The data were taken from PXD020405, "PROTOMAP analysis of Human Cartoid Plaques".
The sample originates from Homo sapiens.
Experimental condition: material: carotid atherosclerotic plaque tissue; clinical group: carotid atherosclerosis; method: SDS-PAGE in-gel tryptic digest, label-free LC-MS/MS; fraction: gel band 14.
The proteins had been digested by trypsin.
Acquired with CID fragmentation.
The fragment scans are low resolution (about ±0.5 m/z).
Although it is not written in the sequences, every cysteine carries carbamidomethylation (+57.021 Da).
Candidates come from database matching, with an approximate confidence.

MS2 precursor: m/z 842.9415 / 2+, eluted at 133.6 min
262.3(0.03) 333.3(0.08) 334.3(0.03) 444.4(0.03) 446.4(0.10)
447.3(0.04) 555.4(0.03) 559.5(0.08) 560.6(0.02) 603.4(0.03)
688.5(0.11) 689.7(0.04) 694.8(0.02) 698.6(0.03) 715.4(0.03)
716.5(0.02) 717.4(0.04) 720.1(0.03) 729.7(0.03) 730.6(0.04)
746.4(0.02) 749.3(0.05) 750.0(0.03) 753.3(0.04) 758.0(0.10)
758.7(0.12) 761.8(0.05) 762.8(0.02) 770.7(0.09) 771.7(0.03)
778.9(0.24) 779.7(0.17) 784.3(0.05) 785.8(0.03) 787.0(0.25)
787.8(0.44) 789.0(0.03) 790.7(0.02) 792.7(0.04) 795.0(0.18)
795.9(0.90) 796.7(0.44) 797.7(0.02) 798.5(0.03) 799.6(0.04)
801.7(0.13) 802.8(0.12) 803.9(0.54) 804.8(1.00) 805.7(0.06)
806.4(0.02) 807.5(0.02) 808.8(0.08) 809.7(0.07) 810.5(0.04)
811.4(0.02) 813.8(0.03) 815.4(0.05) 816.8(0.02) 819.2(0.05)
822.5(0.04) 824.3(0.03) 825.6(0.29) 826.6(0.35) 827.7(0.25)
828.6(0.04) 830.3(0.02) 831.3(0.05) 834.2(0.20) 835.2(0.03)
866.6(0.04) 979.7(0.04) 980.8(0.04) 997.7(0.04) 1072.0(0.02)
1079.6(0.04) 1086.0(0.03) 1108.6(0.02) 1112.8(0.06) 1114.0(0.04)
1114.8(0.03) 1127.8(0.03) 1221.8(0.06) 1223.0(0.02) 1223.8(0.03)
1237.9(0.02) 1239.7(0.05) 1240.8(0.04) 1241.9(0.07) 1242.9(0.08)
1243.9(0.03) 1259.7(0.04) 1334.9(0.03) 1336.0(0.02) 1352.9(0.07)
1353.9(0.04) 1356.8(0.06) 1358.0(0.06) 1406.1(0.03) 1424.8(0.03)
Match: GLGTDEDT(-h2o)LIEILASR
P(correct): 40%
Competing matches: GLGTDED(-h2o)TLIEILASR (confidence 35%); GLGTDE(-h2o)DTLIEILASR (confidence 10%)
Localization is not certain.
Source protein: Annexin A1 (ANXA1, P04083)
Species: Homo sapiens
Peak labels for the first candidate: y2 = 262.3, y3 = 333.3, b5 = 444.4, y4 = 446.4, y4 iso1 = 447.3, b6-H2O = 555.4, y5 = 559.5, y5 iso1 = 560.6, y6 or b7 = 688.5, y14++ = 758.0, y7 = 801.7, prec-H2O++ = 834.2, b9-H2O = 866.6, b10-H2O = 979.7, b11-H2O = 1108.6, y10 = 1112.8, y10 iso1 = 1114.0, b12-H2O = 1221.8, b12-H2O iso1 = 1223.0, y11-H2O = 1223.8, b12 = 1239.7, b12 iso1 = 1240.8, y11 = 1241.9, b13-H2O = 1334.9, b13-H2O iso1 = 1336.0, b13 = 1352.9, b13 iso1 = 1353.9, y12 = 1356.8